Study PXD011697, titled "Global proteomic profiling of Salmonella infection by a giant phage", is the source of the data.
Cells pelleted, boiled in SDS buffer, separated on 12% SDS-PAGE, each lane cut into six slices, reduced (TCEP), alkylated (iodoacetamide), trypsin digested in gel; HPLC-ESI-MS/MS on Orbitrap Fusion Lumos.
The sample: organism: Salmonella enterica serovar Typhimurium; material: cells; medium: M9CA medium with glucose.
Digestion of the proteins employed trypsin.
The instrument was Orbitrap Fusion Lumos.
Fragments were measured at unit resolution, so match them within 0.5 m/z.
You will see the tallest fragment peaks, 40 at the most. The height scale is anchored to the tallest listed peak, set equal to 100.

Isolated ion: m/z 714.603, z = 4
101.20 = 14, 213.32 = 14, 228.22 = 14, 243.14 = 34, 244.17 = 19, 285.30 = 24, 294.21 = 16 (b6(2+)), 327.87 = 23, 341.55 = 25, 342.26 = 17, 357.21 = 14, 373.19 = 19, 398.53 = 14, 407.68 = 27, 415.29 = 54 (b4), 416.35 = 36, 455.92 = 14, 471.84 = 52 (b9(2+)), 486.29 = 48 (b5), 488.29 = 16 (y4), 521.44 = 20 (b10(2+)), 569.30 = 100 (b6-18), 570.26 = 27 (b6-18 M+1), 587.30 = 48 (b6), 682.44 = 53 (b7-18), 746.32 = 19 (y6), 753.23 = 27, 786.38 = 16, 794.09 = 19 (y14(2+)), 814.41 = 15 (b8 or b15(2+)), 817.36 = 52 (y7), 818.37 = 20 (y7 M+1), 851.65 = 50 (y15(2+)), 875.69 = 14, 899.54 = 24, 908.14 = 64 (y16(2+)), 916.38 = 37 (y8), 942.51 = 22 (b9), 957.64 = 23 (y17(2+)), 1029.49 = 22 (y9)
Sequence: [Acetyl]-LGAMATINQVIDQETAQLVAEEM[Oxidation]GHK (80%)